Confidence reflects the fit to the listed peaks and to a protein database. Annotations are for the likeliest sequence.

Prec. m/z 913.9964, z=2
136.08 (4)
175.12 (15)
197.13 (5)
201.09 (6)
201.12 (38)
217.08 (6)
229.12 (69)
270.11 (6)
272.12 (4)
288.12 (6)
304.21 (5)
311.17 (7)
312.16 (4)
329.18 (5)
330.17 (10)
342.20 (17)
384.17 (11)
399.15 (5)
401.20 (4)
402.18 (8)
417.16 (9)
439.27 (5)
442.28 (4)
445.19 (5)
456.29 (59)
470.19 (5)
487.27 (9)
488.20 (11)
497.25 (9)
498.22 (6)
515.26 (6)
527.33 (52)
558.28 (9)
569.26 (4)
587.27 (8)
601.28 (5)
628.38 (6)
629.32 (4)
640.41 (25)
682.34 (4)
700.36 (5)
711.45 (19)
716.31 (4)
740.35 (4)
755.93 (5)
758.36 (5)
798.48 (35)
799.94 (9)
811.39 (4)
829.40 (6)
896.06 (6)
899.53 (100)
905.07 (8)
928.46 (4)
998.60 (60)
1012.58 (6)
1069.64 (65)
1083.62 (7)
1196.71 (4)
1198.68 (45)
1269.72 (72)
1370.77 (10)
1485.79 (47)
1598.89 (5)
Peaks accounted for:
ion	m/z
y1	175.12
y4	456.29
y5	527.33
y6	640.41
y7	711.45
y8	798.48
y9	899.53
y10	998.60
y11	1069.64
y12	1198.68
y13	1269.72
y14	1370.77
y15	1485.79
y16	1598.89
y16 2+	799.94
b2	229.12
b3	342.20
b5	558.28
b6	629.32
b7	758.36
b8	829.40
b9	928.46
y4-NH3	439.27
b7-H2O	740.35
b8-H2O	811.39
a2	201.12
AE internal	201.09
N(deam)T internal	217.08
N(deam)TA-H2O internal	270.11
AEA internal	272.12
N(deam)TA internal	288.12
LN(deam)T-H2O internal	312.16
LN(deam)T internal	330.17
LN(deam)TA internal	401.20
N(deam)TAE internal	417.16
Top candidate: DLLN(deam)TAEAVTSAIAPALR, probability 99%
Error: -0.2 ppm | Intensity explained: 83% | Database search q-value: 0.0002 | Organism: Synechocystis sp.

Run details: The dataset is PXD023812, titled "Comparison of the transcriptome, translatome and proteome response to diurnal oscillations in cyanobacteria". Organism: Synechocystis sp. PCC 6803 substr. GT-I. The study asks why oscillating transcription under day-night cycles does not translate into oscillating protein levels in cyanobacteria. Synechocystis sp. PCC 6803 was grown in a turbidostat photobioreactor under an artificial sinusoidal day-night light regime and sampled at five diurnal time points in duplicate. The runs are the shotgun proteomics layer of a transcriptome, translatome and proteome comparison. Protein cleavage by trypsin. MS2 spectra: HCD, acquired on Q Exactive HF.